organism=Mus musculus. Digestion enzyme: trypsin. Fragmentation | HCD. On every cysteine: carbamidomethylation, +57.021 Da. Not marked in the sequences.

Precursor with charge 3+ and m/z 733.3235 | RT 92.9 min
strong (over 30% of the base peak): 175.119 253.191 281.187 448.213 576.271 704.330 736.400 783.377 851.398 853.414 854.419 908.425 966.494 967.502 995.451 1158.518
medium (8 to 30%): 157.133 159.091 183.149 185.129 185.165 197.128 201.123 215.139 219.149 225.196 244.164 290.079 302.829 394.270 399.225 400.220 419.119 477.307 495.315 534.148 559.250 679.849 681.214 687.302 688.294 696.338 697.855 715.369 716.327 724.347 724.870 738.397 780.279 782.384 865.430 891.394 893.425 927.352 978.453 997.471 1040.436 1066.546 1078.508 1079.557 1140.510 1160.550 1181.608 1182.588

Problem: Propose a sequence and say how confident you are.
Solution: VFCEEDFLYSGFQQSADR
Certainty: very high, 99%

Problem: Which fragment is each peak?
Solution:
995.451: y9
908.425: y8
1158.518: y10
704.330: y6
175.119: y1
576.271: y5
448.213: y4
851.398: y7
927.352: b7
687.302: y6-NH3
219.149: a2
534.148: internal-CEED
780.279: b6
1040.436: b8
419.119: internal-CEE
559.250: y5-NH3
1140.510: y10-H2O
891.394: y8-NH3

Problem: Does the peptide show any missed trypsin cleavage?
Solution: No, none.

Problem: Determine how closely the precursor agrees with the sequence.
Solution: theoretical_mz=733.3214; error=+2.9 ppm.

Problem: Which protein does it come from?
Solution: LIM domain-containing protein 1 (Limd1, Q9QXD8), residues 511 to 528.